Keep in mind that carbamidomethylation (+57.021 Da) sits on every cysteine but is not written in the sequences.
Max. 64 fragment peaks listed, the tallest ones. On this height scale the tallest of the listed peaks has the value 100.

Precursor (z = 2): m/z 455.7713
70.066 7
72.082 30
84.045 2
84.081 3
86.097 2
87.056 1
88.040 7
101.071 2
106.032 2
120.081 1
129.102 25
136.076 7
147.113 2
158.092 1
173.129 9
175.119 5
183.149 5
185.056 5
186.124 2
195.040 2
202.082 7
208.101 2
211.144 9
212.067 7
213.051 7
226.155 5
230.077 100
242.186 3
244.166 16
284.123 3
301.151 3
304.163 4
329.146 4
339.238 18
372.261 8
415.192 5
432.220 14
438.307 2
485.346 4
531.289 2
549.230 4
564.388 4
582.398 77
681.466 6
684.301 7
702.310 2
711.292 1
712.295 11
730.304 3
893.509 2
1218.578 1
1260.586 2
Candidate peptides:
- DNVPLKPK - 0.99
Modified residues: none | Formula: C41H71N11O12 | Theoretical neutral mass: 909.5284 Da | Cleavages seen: 6 of 7 | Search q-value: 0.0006 | Measured neutral mass: 909.528 Da
Fragment assignments: b2 = 230.077, y5 = 582.398, immonium V = 72.082, y1-H2O = 129.102, int. PLK = 339.238, y2 = 244.166, int. PL = 211.144, y3 = 372.261, a2 = 202.082, a1 = 88.040, b2-NH3 = 213.051, b2-H2O = 212.067, immonium P = 70.066, y6 = 681.466, int. PL-CO = 183.149, y2-H2O = 226.155, b3 = 329.146, y4 = 485.346, immonium K-NH3 = 84.081, a3 = 301.151, int. LK = 242.186, y1 = 147.113, int. VPLK = 438.307, immonium L/I = 86.097, immonium N = 87.056

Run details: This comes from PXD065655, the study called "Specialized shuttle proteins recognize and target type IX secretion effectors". Species of origin: Flavobacterium johnsoniae. Sample details: strain: CJ1827 (streptomycin-resistant derivative of ATCC 17061); material: cell lysate; medium: Casitone Yeast Extract (CYE); extract: anti-GFP co-immunoprecipitation after DSSO cross-linking. enzyme=trypsin. Source instrument: Q Exactive Plus. Fragment peaks have been charge-reduced to 1+ wherever their charge could be determined.